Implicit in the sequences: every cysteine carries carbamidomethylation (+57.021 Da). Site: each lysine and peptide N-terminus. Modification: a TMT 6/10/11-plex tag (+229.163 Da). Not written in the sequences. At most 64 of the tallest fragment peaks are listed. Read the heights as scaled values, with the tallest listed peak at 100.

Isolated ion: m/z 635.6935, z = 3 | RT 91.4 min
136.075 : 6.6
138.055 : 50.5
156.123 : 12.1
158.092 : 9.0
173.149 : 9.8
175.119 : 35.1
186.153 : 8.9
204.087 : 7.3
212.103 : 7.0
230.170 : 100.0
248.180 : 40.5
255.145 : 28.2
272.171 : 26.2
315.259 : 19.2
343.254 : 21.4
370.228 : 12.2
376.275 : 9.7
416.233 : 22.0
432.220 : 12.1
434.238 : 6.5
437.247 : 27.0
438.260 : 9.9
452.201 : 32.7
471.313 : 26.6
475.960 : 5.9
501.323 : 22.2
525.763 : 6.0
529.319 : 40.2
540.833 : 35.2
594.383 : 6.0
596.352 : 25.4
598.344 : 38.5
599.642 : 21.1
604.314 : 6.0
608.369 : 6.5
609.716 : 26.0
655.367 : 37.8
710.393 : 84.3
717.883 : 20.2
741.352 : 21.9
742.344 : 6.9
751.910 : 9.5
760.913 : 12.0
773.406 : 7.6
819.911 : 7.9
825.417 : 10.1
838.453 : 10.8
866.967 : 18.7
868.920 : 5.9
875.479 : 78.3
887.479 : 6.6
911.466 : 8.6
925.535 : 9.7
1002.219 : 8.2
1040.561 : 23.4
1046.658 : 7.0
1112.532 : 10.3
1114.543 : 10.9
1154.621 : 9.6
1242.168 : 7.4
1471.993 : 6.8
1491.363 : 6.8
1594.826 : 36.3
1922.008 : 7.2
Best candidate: LQHKDDNPNLPR
Probability correct: 99%
Modifications: only the fixed ones; Mass error: -2.5 ppm; Residues whose order the peaks leave open: K4-D5, P8-N9
Peak assignments: 158.092 = y1-NH3; 175.119 = y1; 230.170 = intact tag; 255.145 = y2-NH3; 272.171 = y2; 315.259 = a1; 343.254 = b1; 471.313 = b2; 540.833 = b5++; 596.352 = y5; 598.344 = b6++; 608.369 = b3; 655.367 = b7++; 710.393 = y6; 717.883 = y10++; 751.910 = b9-H2O++; 760.913 = b9++; 773.406 = y11-NH3++; 825.417 = y7

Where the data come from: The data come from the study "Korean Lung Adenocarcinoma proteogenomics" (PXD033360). The sample originates from Homo sapiens. Sample conditions: material: lung tissue; clinical group: never-smoker lung adenocarcinoma without EGFR or ALK alteration; extract: tryptic peptides, high-pH reversed-phase fraction, global proteome; fraction: 24. The digest was prepared with trypsin. Mass spectrometer Q Exactive, fragmentation HCD.